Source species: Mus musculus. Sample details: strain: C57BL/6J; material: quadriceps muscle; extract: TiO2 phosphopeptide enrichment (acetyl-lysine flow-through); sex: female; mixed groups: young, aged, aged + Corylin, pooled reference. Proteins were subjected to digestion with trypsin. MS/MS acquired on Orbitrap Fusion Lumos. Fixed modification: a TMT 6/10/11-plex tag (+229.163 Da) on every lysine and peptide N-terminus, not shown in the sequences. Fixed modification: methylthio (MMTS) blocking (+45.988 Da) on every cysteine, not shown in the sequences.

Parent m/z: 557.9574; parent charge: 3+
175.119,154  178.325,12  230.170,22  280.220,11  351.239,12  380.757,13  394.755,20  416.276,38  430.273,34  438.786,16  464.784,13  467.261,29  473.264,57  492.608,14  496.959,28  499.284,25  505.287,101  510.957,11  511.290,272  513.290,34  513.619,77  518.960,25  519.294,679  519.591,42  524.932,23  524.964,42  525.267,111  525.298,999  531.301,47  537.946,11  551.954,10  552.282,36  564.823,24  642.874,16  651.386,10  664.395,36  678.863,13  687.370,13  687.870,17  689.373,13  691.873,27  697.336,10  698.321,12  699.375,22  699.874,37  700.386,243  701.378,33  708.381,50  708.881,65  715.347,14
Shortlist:
1) KNSAS[Phospho]AERDR: near certain
Modifications: phosphorylation on S5
Precursor mass error: -0.2 ppm
Bond coverage: 4 of 9
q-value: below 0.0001
Protein: RNA-binding protein 15 (Rbm15, Q0VBL3)
Protein positions: 721-730
Order taken from the database: K1-N2, S5-D9
Labelled peaks: [(175.119, "y1+"), (230.170, "tag ion"), (351.239, "b2++"), (394.755, "b3++"), (430.273, "b4++"), (464.784, "b5-H3PO4++"), (525.298, "parent-H3PO4+++"), (551.954, "parent-H2O+++"), (552.282, "parent-NH3+++"), (564.823, "b7-H3PO4++"), (642.874, "b8-H3PO4++"), (700.386, "b9-H3PO4++"), (715.347, "y6-H3PO4+")]